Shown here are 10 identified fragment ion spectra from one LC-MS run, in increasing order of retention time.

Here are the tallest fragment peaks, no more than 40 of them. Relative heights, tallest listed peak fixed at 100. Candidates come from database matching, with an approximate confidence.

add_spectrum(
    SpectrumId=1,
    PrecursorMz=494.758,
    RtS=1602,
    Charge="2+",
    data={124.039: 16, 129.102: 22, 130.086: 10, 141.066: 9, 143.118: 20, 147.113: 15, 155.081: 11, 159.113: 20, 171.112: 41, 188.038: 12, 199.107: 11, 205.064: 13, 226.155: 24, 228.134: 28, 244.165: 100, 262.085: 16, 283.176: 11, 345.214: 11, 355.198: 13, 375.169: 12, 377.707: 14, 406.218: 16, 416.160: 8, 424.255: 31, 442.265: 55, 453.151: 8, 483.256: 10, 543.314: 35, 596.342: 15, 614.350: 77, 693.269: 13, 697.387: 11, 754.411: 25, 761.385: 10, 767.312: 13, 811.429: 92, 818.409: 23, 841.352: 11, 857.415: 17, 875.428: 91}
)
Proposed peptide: LGGM[Oxidation]ATPTPK
Chance of being right: 99%
Competing matches: none close
Monoisotopic mass: 987.5059 Da
Peak assignments: {"y1": 147.113, "y2": 244.165, "y3": 345.214, "y4": 442.265, "y5": 543.314, "y6": 614.350, "y7": 761.385, "y8": 818.409, "y9": 875.428, "b2": 171.112, "b3": 228.134, "b4": 375.169, "y1-H2O": 129.102, "y1-NH3": 130.086, "y2-H2O": 226.155, "y4-H2O": 424.255, "y6-H2O": 596.342, "y7-CH4SO": 697.387, "y8-CH4SO": 754.411, "y9-CH4SO": 811.429, "y9-H2O": 857.415, "b6-CH4SO": 483.256, "a2": 143.118, "int(TP)": 199.107, "int(GM[Oxidation])": 205.064, "int(GGM[Oxidation])": 262.085}

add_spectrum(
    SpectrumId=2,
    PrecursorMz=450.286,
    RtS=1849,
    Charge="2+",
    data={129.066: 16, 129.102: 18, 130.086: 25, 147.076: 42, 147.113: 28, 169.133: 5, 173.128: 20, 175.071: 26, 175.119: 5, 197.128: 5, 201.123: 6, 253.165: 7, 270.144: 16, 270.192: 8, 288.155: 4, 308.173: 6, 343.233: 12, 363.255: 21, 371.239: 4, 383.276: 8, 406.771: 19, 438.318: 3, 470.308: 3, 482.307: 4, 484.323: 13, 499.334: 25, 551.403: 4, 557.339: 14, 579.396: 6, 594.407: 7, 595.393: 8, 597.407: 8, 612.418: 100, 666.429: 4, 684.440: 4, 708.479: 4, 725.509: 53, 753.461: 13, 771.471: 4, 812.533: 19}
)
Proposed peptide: SSILRPVK
Chance of being right: 99%
Competing matches: none close
Monoisotopic mass: 898.5600 Da
Peak assignments: {"y1": 147.113, "y3": 343.233, "y4": 499.334, "y5": 612.418, "y6": 725.509, "y6²⁺": 363.255, "y7": 812.533, "y7²⁺": 406.771, "b2": 175.071, "b3": 288.155, "b5": 557.339, "b7": 753.461, "y1-H2O": 129.102, "y1-NH3": 130.086, "y4-NH3": 482.307, "y5-NH3": 595.393, "y6-NH3": 708.479, "b3-H2O": 270.144, "a2": 147.076, "int(PV-CO)": 169.133, "int(SI-CO)": 173.128, "int(PV)": 197.128, "int(SI)": 201.123, "int(LR)": 270.192, "int(ILR)": 383.276, "int(SILR)": 470.308}

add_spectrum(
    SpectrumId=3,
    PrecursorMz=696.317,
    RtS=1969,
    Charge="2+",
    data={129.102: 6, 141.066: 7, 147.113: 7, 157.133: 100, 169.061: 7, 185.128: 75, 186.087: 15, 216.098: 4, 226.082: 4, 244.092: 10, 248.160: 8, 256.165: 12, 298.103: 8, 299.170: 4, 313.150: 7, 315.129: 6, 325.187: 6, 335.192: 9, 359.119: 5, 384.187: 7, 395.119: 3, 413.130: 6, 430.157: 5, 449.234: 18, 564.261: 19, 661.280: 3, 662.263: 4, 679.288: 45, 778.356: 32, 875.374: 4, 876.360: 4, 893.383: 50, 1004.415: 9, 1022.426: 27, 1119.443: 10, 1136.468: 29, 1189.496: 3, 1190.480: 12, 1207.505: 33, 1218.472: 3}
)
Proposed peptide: ALANEDVDDNSTK
Chance of being right: 99%
Competing matches: none close
Monoisotopic mass: 1390.6212 Da
Peak assignments: {"y1": 147.113, "y2": 248.160, "y3": 335.192, "y4": 449.234, "y5": 564.261, "y6": 679.288, "y7": 778.356, "y8": 893.383, "y9": 1022.426, "y10": 1136.468, "y11": 1207.505, "b2": 185.128, "b3": 256.165, "y1-H2O": 129.102, "y6-H2O": 661.280, "y6-NH3": 662.263, "y8-H2O": 875.374, "y8-NH3": 876.360, "y9-H2O": 1004.415, "y10-NH3": 1119.443, "y11-H2O": 1189.496, "y11-NH3": 1190.480, "a2": 157.133, "int(AN)": 186.087, "int(NE-CO)": 216.098, "int(NE-H2O)": 226.082, "int(NE)": 244.092, "int(LAN)": 299.170, "int(ANE)": 315.129, "int(NED)": 359.119, "int(ANED)": 430.157}

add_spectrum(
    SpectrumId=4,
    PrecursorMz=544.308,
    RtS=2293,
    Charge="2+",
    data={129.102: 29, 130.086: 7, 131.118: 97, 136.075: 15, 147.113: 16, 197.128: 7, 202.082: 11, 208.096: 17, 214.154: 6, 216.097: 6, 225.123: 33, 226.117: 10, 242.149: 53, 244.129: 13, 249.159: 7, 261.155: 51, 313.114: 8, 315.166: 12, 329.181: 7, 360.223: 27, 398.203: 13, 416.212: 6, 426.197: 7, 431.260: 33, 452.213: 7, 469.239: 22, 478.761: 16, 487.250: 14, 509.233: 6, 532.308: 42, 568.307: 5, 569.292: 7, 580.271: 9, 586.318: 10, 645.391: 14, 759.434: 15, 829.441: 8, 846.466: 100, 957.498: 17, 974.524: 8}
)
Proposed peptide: LQSNLTAVNK
Chance of being right: 99%
Competing matches: none close
Monoisotopic mass: 1086.6033 Da
Peak assignments: {"y1": 147.113, "y2": 261.155, "y3": 360.223, "y4": 431.260, "y5": 532.308, "y6": 645.391, "y7": 759.434, "y8": 846.466, "y9": 974.524, "b2": 242.149, "b3": 329.181, "y1-H2O": 129.102, "y1-NH3": 130.086, "y2-NH3": 244.129, "y8-NH3": 829.441, "y9-NH3": 957.498, "y9-H2O²⁺": 478.761, "b2-NH3": 225.123, "b4-NH3": 426.197, "a2": 214.154, "int(SN)": 202.082, "int(QS)": 216.097, "int(SNL)": 315.166, "int(SNLT)": 416.212}

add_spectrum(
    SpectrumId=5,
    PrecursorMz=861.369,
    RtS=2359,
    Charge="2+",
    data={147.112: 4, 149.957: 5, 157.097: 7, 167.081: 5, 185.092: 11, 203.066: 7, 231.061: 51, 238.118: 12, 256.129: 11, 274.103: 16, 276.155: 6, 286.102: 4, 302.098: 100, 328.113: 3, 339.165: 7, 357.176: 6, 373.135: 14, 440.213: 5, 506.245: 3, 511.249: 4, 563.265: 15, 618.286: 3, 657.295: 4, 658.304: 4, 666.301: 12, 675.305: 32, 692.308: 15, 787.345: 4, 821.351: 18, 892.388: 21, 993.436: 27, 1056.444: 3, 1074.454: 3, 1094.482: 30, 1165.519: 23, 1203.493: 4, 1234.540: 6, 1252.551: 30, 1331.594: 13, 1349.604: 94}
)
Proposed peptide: DDAAPSATTAEEGTEEK
Chance of being right: 99%
Competing matches: none close
Monoisotopic mass: 1720.7275 Da
Peak assignments: {"y1": 147.112, "y2": 276.155, "y4": 506.245, "y5": 563.265, "y6": 692.308, "y7": 821.351, "y8": 892.388, "y9": 993.436, "y10": 1094.482, "y11": 1165.519, "y12": 1252.551, "y13": 1349.604, "y13²⁺": 675.305, "b2": 231.061, "b3": 302.098, "b4": 373.135, "y12-H2O": 1234.540, "y13-H2O": 1331.594, "y13-H2O²⁺": 666.301, "a2": 203.066, "a3": 274.103, "int(PS-CO)": 157.097, "int(PS-H2O)": 167.081, "int(PS)": 185.092, "int(APS-H2O)": 238.118, "int(APS)": 256.129, "int(PSAT)": 357.176}

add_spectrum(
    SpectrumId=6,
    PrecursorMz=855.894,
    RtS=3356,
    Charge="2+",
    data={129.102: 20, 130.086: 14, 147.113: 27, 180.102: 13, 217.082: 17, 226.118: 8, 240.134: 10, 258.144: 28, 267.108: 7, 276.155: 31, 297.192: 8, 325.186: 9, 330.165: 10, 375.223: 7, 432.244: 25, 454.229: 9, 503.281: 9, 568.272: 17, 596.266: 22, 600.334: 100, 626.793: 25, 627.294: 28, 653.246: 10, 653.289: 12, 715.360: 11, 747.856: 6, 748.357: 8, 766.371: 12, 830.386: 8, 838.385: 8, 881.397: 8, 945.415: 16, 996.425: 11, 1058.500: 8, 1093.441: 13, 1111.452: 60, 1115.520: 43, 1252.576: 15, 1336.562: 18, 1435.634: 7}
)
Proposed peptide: TDLEHGIDDDPAGVEK
Chance of being right: 99%
Competing matches: none close
Monoisotopic mass: 1709.7744 Da
Peak assignments: {"y1": 147.113, "y2": 276.155, "y3": 375.223, "y4": 432.244, "y5": 503.281, "y6": 600.334, "y7": 715.360, "y8": 830.386, "y9": 945.415, "y10": 1058.500, "y11": 1115.520, "y12": 1252.576, "y12²⁺": 626.793, "y14²⁺": 747.856, "b2": 217.082, "b3": 330.165, "b5": 596.266, "b6": 653.289, "b7": 766.371, "b8": 881.397, "b9": 996.425, "b10": 1111.452, "b13": 1336.562, "b14": 1435.634, "y1-H2O": 129.102, "y1-NH3": 130.086, "y2-H2O": 258.144, "b7-H2O": 748.357, "b10-H2O": 1093.441, "a5": 568.272, "int(PAG)": 226.118, "int(EH)": 267.108, "int(PAGV)": 325.186, "int(PAGVE)": 454.229, "y12²⁺ iso1": 627.294}

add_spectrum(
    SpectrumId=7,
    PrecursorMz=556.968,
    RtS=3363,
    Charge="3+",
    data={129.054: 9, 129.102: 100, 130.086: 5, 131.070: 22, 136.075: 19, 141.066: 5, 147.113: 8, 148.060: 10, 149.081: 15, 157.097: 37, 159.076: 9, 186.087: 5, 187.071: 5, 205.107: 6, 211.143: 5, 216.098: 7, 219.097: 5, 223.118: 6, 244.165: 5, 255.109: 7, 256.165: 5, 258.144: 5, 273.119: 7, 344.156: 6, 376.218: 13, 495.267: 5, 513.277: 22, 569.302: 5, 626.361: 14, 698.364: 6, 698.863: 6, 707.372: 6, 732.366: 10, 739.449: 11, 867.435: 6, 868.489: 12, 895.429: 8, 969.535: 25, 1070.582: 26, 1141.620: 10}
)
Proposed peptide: GVVGTNATTEILHTQK
Chance of being right: 99%
Competing matches: none close
Monoisotopic mass: 1667.8842 Da
Peak assignments: {"y1": 147.113, "y3": 376.218, "y4": 513.277, "y5": 626.361, "y6": 739.449, "y7": 868.489, "y8": 969.535, "y9": 1070.582, "y10": 1141.620, "y13²⁺": 707.372, "b2": 157.097, "b3": 256.165, "y1-NH3": 130.086, "y2-NH3": 258.144, "y4-H2O": 495.267, "y13-H2O²⁺": 698.364, "y13-NH3²⁺": 698.863, "a2": 129.102, "int(GT-H2O)": 141.066, "int(GT)": 159.076, "int(NA)": 186.087, "int(TN)": 216.098, "int(GTN-H2O)": 255.109, "int(GTN)": 273.119, "int(GTNA)": 344.156}

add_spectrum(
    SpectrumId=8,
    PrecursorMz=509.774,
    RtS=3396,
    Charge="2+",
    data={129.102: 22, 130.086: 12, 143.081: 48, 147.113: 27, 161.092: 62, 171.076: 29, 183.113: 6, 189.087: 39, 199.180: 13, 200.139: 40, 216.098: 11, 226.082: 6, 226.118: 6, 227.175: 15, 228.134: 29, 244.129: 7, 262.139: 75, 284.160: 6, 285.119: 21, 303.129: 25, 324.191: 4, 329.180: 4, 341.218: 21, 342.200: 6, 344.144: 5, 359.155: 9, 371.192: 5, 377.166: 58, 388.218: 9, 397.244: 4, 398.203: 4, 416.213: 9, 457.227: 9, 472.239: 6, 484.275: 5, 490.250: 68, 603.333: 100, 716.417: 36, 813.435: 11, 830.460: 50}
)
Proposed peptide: STNILLDDK
Chance of being right: 99%
Competing matches: none close
Monoisotopic mass: 1017.5342 Da
Peak assignments: {"y1": 147.113, "y2": 262.139, "y3": 377.166, "y4": 490.250, "y5": 603.333, "y6": 716.417, "y7": 830.460, "b2": 189.087, "b3": 303.129, "b4": 416.213, "y1-H2O": 129.102, "y1-NH3": 130.086, "y2-H2O": 244.129, "y3-H2O": 359.155, "y4-H2O": 472.239, "y7-NH3": 813.435, "b2-H2O": 171.076, "b3-H2O": 285.119, "b4-H2O": 398.203, "a2": 161.092, "a4": 388.218, "int(IL-CO)": 199.180, "int(NI-CO)": 200.139, "int(TN)": 216.098, "int(IL)": 227.175, "int(NI)": 228.134, "int(TNI)": 329.180, "int(NIL)": 341.218, "int(LLD)": 342.200, "int(LDD)": 344.144, "int(LLDD)": 457.227}

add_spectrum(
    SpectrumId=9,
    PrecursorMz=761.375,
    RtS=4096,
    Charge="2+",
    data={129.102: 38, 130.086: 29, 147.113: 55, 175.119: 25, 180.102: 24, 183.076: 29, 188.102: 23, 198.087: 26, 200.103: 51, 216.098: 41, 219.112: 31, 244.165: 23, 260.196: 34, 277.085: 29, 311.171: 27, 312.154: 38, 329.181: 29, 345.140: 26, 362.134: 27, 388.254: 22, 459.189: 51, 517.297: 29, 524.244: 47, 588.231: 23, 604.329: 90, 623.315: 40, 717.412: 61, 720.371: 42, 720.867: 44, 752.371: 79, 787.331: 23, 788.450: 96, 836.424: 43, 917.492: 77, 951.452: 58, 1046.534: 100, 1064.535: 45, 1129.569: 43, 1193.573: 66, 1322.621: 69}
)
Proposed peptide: QSLM[Oxidation]EEALSEQIK
Chance of being right: 99%
Competing matches: none close
Monoisotopic mass: 1520.7392 Da
Peak assignments: {"y1": 147.113, "y2": 260.196, "y3": 388.254, "y4": 517.297, "y5": 604.329, "y6": 717.412, "y7": 788.450, "y8": 917.492, "y9": 1046.534, "y10": 1193.573, "b2": 216.098, "b3": 329.181, "y1-H2O": 129.102, "y1-NH3": 130.086, "y10-CH4SO": 1129.569, "b2-H2O": 198.087, "b3-H2O": 311.171, "b3-NH3": 312.154, "b4-NH3": 459.189, "b5-NH3": 588.231, "b7-H2O": 787.331, "a2": 188.102, "precursor-H2O²⁺": 752.371, "int(M[Oxidation]E)": 277.085, "int(SEQ)": 345.140}

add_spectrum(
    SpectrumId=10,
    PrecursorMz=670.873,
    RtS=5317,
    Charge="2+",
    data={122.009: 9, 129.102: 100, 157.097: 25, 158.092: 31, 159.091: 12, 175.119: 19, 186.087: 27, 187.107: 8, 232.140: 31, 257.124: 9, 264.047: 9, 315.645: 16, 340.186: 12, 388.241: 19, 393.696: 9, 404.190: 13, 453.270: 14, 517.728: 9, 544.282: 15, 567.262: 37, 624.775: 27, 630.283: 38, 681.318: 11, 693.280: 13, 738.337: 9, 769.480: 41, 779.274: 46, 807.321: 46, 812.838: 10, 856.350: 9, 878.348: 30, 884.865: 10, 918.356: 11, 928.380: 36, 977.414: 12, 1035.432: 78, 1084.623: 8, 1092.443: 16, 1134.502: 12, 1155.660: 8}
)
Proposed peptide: NAADSIPLELVAK
Chance of being right: 90%
Competing matches: none close
Monoisotopic mass: 1339.7347 Da
Peak assignments: {"y7": 769.480, "y10": 1084.623, "y11": 1155.660, "b2": 186.087, "b3": 257.124, "y1-H2O": 129.102, "a2": 158.092}

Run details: Sample organism: Marchantia polymorpha. For digestion, trypsin was used. Note that the data were acquired on Orbitrap Exploris 480 with HCD fragmentation.